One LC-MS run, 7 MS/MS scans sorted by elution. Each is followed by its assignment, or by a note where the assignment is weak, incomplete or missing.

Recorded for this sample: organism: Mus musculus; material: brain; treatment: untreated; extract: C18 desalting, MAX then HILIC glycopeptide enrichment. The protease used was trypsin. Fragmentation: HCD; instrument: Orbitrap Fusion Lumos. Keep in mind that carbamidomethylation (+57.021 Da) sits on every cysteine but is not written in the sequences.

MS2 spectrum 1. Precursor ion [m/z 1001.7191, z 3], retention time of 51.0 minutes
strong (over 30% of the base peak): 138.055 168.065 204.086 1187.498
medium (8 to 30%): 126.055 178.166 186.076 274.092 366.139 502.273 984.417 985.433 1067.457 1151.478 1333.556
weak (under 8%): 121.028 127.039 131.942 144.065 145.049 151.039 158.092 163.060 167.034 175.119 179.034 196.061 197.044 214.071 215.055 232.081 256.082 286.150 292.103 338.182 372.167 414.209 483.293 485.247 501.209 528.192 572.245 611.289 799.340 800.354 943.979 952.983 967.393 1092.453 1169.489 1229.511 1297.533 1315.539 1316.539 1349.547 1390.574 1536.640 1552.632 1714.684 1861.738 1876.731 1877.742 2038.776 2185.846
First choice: N[Glycan:HexNAc3Hex6Fuc1NeuAc1]ASNMEYR
Confidence: probable
Explained intensity: 72%
Fragment ions: {"138.055": "ox HexNAc fragment", "144.065": "ox HexNAc fragment", "158.092": "a2", "168.065": "ox HexNAc-2H2O", "175.119": "y1", "186.076": "ox HexNAc-H2O", "204.086": "ox HexNAc", "274.092": "ox NeuAc-H2O", "292.103": "ox NeuAc", "338.182": "y2", "366.139": "ox HexHexNAc", "528.192": "ox Hex2HexNAc", "799.340": "y6", "984.417": "Y0", "1187.498": "Y1", "1333.556": "Y1+Fuc", "1390.574": "Y2", "1536.640": "Y2+Fuc", "1552.632": "Y3", "1714.684": "Y4", "1876.731": "Y5", "1877.742": "Y5 iso1"}

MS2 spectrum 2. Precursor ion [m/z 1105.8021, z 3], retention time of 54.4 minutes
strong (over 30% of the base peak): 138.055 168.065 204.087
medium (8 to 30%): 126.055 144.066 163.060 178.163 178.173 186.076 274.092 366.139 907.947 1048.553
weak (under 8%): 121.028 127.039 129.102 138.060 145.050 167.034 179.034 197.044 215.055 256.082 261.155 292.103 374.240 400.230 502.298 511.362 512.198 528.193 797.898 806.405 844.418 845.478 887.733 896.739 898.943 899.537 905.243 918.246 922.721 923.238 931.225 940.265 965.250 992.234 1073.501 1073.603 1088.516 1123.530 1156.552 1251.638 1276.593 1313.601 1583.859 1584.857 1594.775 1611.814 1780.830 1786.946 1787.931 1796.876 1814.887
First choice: EASNHSSGAGLVQINK, glycosylated (about 1703 Da of glycan, composition uncertain), taking the precursor as the M+1 isotope peak
Confidence: probable
Fragment ions: {"129.102": "y1-H2O", "138.055": "ox HexNAc fragment", "144.066": "ox HexNAc fragment", "168.065": "ox HexNAc-2H2O", "186.076": "ox HexNAc-H2O", "204.087": "ox HexNAc", "261.155": "y2", "366.139": "ox HexHexNAc", "374.240": "y3", "502.298": "y4", "528.193": "ox Hex2HexNAc", "806.405": "Y0++", "899.537": "y9", "907.947": "Y1++", "1073.603": "y11", "1611.814": "Y0", "1814.887": "Y1"}

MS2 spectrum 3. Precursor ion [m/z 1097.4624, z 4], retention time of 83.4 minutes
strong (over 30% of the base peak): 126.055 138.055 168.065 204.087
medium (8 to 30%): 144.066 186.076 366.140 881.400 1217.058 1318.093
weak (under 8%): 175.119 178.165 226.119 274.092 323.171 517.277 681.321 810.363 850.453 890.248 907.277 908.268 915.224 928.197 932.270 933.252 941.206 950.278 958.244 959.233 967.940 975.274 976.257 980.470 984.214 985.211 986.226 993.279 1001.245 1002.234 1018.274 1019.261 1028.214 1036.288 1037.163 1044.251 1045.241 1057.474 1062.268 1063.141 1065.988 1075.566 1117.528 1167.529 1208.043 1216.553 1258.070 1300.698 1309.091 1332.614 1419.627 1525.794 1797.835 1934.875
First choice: SDVPNTSPNSTSQHVAEFETER, glycosylated (about 1955 Da of glycan, composition uncertain)
Confidence: probable
Fragment ions: {"138.055": "ox HexNAc fragment", "144.066": "ox HexNAc fragment", "168.065": "ox HexNAc-2H2O", "175.119": "y1", "186.076": "ox HexNAc-H2O", "204.087": "ox HexNAc", "274.092": "ox NeuAc-H2O", "366.140": "ox HexHexNAc", "681.321": "y5", "810.363": "y6", "881.400": "y7", "980.470": "y8", "1057.474": "y19-NH3++", "1065.988": "y19++", "1117.528": "y9", "1216.553": "Y0++", "1217.058": "Y0++ iso1", "1318.093": "Y1++", "1332.614": "y11", "1419.627": "Y2++"}

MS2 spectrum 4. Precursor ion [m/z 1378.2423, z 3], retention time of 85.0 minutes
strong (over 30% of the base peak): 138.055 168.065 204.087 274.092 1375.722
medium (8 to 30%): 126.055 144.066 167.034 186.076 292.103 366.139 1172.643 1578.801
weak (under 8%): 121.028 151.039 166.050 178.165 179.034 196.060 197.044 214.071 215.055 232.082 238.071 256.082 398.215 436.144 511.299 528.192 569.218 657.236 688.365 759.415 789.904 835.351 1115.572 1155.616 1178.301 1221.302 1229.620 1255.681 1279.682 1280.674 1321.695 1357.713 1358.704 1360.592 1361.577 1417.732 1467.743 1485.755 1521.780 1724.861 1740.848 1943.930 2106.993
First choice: LVN[Glycan:HexNAc7Hex5Fuc1NeuAc2]STFLHNK
Confidence: probable
Explained intensity: 80%
Fragment ions: {"138.055": "ox HexNAc fragment", "144.066": "ox HexNAc fragment", "168.065": "ox HexNAc-2H2O", "186.076": "ox HexNAc-H2O", "204.087": "ox HexNAc", "274.092": "ox NeuAc-H2O", "292.103": "ox NeuAc", "366.139": "ox HexHexNAc", "398.215": "y3", "511.299": "y4", "528.192": "ox Hex2HexNAc", "657.236": "ox HexHexNAcNeuAc", "688.365": "Y1++", "759.415": "y6", "789.904": "Y2++", "1172.643": "Y0", "1375.722": "Y1", "1521.780": "Y1+Fuc", "1578.801": "Y2", "1724.861": "Y2+Fuc", "1740.848": "Y3"}

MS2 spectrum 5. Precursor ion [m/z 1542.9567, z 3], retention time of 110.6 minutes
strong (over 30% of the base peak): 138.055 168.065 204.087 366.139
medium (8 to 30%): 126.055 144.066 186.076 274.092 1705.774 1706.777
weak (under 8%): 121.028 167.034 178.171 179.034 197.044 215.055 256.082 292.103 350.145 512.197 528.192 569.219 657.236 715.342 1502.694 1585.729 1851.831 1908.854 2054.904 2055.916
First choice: no confident match

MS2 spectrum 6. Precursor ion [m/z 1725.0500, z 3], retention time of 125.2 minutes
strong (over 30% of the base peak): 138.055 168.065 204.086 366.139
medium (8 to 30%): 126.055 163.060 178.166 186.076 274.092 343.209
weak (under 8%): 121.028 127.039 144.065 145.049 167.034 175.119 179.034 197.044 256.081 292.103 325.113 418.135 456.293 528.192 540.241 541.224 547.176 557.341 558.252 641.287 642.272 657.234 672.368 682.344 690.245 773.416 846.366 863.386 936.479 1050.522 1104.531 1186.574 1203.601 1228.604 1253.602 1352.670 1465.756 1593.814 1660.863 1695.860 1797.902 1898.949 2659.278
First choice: ESGANVTGFQLVNYTDTIPAR, glycosylated (about 2920 Da of glycan, composition uncertain)
Confidence: probable
Fragment ions: {"138.055": "ox HexNAc fragment", "144.065": "ox HexNAc fragment", "168.065": "ox HexNAc-2H2O", "175.119": "y1", "186.076": "ox HexNAc-H2O", "204.086": "ox HexNAc", "274.092": "ox NeuAc-H2O", "292.103": "ox NeuAc", "343.209": "y3", "366.139": "ox HexHexNAc", "456.293": "y4", "528.192": "ox Hex2HexNAc", "540.241": "b6-H2O", "541.224": "b6-NH3", "557.341": "y5", "558.252": "b6", "641.287": "b7-H2O", "642.272": "b7-NH3", "657.234": "ox HexHexNAcNeuAc", "672.368": "y6", "773.416": "y7", "846.366": "b9-NH3", "863.386": "b9", "936.479": "y8", "1050.522": "y9", "1104.531": "b11", "1186.574": "b12-NH3", "1203.601": "b12", "1228.604": "Y1++", "1695.860": "y15", "2659.278": "Y2"}

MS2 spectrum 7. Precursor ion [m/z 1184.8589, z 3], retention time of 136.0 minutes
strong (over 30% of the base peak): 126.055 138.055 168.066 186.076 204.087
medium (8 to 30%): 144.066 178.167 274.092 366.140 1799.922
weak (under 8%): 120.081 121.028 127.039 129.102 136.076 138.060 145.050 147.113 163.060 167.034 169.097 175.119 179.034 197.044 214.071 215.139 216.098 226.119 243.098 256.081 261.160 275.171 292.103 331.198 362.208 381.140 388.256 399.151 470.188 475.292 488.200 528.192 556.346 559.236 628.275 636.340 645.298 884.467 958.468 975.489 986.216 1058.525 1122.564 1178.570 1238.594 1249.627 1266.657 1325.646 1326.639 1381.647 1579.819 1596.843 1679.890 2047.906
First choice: TLFLFPNQTGFPSK carrying about 1956 Da of N-glycan of unsettled composition
Confidence: probable
Fragment ions: {"120.081": "imm F", "129.102": "y1-H2O", "138.055": "ox HexNAc fragment", "144.066": "ox HexNAc fragment", "147.113": "y1", "168.066": "ox HexNAc-2H2O", "186.076": "ox HexNAc-H2O", "204.087": "ox HexNAc", "215.139": "b2", "261.160": "internal LF", "331.198": "y3", "362.208": "b3", "366.140": "ox HexHexNAc", "475.292": "b4", "528.192": "ox Hex2HexNAc", "636.340": "y6", "645.298": "internal PNQTGF", "958.468": "y9-NH3", "975.489": "y9", "1122.564": "y10", "1249.627": "b11-NH3", "1266.657": "b11", "1596.843": "Y0", "1799.922": "Y1"}